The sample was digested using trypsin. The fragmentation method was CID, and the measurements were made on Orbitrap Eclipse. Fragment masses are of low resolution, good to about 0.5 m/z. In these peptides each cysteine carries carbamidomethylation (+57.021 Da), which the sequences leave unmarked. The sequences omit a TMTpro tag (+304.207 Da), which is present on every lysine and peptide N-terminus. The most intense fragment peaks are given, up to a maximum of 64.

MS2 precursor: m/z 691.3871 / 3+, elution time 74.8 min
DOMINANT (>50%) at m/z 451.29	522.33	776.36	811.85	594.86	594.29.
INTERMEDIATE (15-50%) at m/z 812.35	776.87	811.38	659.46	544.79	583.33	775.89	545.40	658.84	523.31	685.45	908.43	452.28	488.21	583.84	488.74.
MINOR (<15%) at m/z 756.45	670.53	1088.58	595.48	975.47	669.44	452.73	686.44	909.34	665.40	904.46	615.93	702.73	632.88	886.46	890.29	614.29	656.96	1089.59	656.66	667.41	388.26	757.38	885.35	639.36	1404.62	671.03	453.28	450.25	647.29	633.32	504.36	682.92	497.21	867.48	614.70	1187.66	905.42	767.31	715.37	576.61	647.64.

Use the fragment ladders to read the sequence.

Precursor: m/z 691.3871; charge: 3+; neutral mass: 2071.139 Da.

Reading the y ions from the C-terminus, with water plus a proton (19.018) as the start:
y1 451.29: +432.27 = K(+304.21)
y2 522.33: +71.04 = A
y3 685.45: +163.12 = Y
y4 756.45: +71.00 = A
y5 885.35: +128.90 = E
What remains between the final y ion and the whole peptide (MH+)? 1186.80 = residues not identified by this step

b series, read from the N-terminus, beginning at a proton (1.007):
b? 904.46: +903.45 = residues not identified by this step
b? 975.47: +71.01 = A
b? 1088.58: +113.11 = L/I
b? 1187.66: +99.08 = V

Result: (903.45 Da)ALVEAYAK, incomplete where a mass is shown. Mass does not tell L from I, so L stands for either.

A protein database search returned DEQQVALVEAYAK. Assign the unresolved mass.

- [TMTpro]-DEQQV: calculated 903.462, observed 903.45
The peptide's calculated mass is 2071.145 Da.

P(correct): 98%
Interpreted peaks: y1 = 451.29; y2 = 522.33; b11^2 = 776.36; b12^2 = 811.85; b8^2 = 594.29; b7^2 = 544.79; b9^2 = 658.84; y2+i = 523.31; y3 = 685.45; y1+i = 452.28; b6^2 = 488.21; y4 = 756.45; b7 = 1088.58; b6 = 975.47; y3+i = 686.44; b5 = 904.46; b5-H2O = 886.46; b7+i = 1089.59; y3-H2O = 667.41; y4+i = 757.38; y5 = 885.35; y2-H2O = 504.36; y5-H2O = 867.48; b8 = 1187.66; b5+i = 905.42